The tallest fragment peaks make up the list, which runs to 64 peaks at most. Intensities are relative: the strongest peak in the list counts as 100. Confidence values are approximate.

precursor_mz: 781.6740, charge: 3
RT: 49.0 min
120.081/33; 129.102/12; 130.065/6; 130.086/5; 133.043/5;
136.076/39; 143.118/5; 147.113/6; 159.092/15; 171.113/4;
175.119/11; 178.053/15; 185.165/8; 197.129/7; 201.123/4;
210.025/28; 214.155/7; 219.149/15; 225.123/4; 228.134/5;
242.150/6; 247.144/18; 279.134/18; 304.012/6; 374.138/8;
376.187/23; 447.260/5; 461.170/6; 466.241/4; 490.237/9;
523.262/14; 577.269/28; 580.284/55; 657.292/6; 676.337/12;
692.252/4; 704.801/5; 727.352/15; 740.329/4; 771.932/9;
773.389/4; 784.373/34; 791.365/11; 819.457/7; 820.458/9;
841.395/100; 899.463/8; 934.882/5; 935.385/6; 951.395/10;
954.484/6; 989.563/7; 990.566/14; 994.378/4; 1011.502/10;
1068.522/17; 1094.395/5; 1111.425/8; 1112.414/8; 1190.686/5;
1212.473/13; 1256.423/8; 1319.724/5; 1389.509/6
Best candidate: VFEVPEM(+15.99)SPVTC(+57.02)C(+57.02)DVSSNNR
Est. probability: 98%
Mods: oxidation on M7, carbamidomethylation on C12 and carbamidomethylation on C13; Molecular formula: C95H151N27O36S3; Precursor mass error: +1.0 ppm; Bonds covered: 12 of 19; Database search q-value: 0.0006; Organism: Homo sapiens; Observed mass: 2342.000 Da; Residues the ladder does not order: V1-F2, P5-S8, P9-V10, S17-N19
Assignments: [(175.119, "y1"), (490.237, "y4"), (577.269, "y5"), (676.337, "y6"), (791.365, "y7"), (951.395, "y8"), (1111.425, "y9"), (1212.473, "y10"), (704.801, "y12 2+"), (934.882, "y16 2+"), (247.144, "b2"), (376.187, "b3"), (1094.395, "y9-NH3"), (219.149, "a2"), (374.138, "int PEM(+15.99)"), (461.170, "int PEM(+15.99)S"), (657.292, "int PEM(+15.99)SPV"), (120.081, "imm(F)"), (133.043, "imm(C(cam))"), (935.385, "y16 2+ isotope")]

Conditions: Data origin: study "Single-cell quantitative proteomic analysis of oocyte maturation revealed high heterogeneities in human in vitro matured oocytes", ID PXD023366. Sampled organism(s): Homo sapiens. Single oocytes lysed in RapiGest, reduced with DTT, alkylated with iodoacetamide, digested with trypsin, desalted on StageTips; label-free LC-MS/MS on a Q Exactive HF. Experimental condition: material: oocyte (single cell); time: germinal vesicle stage; treatment: none (immature). enzyme=trypsin. Measured on Q Exactive HF (HCD).